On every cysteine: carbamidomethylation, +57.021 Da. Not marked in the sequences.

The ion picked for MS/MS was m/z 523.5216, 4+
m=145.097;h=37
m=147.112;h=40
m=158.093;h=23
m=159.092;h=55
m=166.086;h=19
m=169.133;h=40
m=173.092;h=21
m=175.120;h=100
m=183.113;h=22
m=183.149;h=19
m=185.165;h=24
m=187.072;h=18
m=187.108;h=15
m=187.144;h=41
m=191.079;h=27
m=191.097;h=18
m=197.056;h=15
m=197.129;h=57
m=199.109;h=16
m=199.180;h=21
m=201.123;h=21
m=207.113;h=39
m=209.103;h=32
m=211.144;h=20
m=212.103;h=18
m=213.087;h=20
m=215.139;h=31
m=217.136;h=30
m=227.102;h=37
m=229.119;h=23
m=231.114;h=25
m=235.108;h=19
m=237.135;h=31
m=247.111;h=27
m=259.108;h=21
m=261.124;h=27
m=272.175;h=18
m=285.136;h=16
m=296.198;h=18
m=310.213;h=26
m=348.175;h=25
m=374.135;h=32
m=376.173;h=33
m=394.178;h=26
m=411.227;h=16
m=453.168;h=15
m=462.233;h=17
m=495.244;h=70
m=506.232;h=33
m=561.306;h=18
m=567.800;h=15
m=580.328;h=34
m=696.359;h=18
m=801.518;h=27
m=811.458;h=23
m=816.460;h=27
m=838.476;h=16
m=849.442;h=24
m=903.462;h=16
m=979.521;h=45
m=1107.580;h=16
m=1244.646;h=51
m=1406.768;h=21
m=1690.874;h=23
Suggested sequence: ITADWLFHQYTSRPLDK, confident
Mods: none; Formula: C97H143N25O27; Mass error: -0.6 ppm; Matched intensity: 24%; Bond coverage: 9 of 16; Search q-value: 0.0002; Measured neutral mass: 2090.057 Da; Order not fixed by the main ion series: I1-T2, W5-L6, T11-D16
Assignments: 197.129 (b2-H2O), 159.092 (immonium W), 1244.646 (y10), 979.521 (y8), 187.144 (a2), 147.112 (y1), 215.139 (b2), 816.460 (y7), 1690.874 (y13), 696.359 (y11²⁺), 1107.580 (y9), 903.462 (y14²⁺)

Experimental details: Organism of origin: Streptomyces rimosus subsp. rimosus. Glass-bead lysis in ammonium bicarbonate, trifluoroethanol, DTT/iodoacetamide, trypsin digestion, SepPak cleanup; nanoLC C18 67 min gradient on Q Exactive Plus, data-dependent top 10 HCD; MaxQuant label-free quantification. Digested with trypsin. Multiply charged fragments may be listed at their singly charged m/z, since the data were charge-deconvoluted.